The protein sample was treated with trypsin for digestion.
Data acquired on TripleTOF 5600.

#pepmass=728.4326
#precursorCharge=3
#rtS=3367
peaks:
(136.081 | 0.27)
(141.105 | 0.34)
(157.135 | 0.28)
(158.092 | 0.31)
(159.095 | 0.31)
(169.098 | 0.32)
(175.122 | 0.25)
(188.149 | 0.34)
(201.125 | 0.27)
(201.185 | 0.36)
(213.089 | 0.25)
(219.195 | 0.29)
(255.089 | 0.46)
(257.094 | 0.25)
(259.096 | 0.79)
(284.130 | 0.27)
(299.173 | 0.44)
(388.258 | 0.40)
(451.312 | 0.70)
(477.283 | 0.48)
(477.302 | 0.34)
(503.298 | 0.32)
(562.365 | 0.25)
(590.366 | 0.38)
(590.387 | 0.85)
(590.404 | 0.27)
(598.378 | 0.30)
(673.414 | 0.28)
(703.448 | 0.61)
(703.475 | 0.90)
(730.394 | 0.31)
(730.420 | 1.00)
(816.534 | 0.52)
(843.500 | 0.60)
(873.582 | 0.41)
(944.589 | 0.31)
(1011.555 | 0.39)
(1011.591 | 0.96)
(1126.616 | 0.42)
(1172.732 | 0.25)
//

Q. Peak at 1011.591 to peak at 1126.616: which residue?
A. That is a gap of 115.025, so it matches aspartate (D) (residue mass 115.027).

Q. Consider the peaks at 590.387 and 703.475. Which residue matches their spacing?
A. It works out to 113.088, which fits leucine or isoleucine (L/I) (residue mass 113.084).

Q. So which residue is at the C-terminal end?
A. It is arginine (R).

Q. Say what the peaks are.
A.
  175.122 y1
  503.298 y5
  673.414 y7
  730.420 y8
  843.500 y9
  1011.591 y11
  1126.616 y12
  477.302 b2
  590.387 b3
  703.475 b4
  816.534 b5
  873.582 b6
  944.589 b7
  1172.732 b9
  158.092 y1-NH3
  598.378 y6-H2O
  141.105 PA-CO internal
  169.098 PA internal
  201.125 IS internal
  213.089 DP internal
  299.173 AIGG internal

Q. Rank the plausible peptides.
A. [iTRAQ8plex]-TALLLGAIDPAIGGIAISGR
Reliability: 99%

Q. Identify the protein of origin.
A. Mg-protoporphyrin IX chelatase (Ahy_B05g078844, A0A444Z872), residues 82 to 101.

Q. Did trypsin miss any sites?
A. None.

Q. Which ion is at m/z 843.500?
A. m/z 843.500 is due to y9, that is, the last 9 residues (IGGIAISGR), charge 1+.